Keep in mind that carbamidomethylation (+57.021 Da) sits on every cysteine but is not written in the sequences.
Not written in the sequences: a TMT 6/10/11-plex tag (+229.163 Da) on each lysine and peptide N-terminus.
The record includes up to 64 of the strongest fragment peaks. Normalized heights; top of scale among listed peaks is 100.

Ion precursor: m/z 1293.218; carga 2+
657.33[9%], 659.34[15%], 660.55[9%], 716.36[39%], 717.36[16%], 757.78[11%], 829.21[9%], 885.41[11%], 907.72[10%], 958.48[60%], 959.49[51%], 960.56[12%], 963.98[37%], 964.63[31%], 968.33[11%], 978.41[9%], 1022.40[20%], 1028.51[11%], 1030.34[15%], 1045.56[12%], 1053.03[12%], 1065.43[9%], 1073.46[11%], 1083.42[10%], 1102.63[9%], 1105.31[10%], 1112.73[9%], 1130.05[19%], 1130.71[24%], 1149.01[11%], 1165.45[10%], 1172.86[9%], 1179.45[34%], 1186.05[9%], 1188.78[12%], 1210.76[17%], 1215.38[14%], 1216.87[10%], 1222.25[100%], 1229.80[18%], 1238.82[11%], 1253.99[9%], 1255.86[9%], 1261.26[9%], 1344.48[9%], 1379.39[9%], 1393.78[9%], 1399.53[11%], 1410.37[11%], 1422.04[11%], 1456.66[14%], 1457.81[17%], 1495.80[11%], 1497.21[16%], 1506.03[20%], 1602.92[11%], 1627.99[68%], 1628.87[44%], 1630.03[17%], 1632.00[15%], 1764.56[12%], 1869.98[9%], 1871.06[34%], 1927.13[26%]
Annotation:
- y4+, 659.34
- y5+, 716.36
- y7+, 958.48
- y8+, 1073.46
- b6+, 1130.71
- b11+, 1627.99
- b13+, 1869.98
- b14+, 1927.13
- b6-H2O+, 1112.73
- b10-NH3+, 1495.80
- a6+, 1102.63
- b14++ or y14++, 963.98
- y5+ iso1, 717.36
- b11+ iso1, 1628.87
Suggested sequence: VESDLKGPEVDIEGPEGK [0.90]
Molecular formula: C105[13C]12H192N23[15N]3O38
Theoretical neutral mass: 2584.4204 Da
Share of listed intensity explained: 33%
Protein: Neuroblast differentiation-associated protein AHNAK (AHNAK, Q09666)
Residues: 4484-4501
Measured neutral mass: 2584.421 Da
Residues whose order the peaks leave open: V1-K6, G7-V10, I12-E13, P15-K18

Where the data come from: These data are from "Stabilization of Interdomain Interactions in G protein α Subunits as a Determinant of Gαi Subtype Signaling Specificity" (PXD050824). Species sampled: Homo sapiens. Protease for the digest: trypsin. Spectra were acquired by CID fragmentation; the instrument was Orbitrap Fusion. MS2 resolution: low (0.5 m/z tolerance).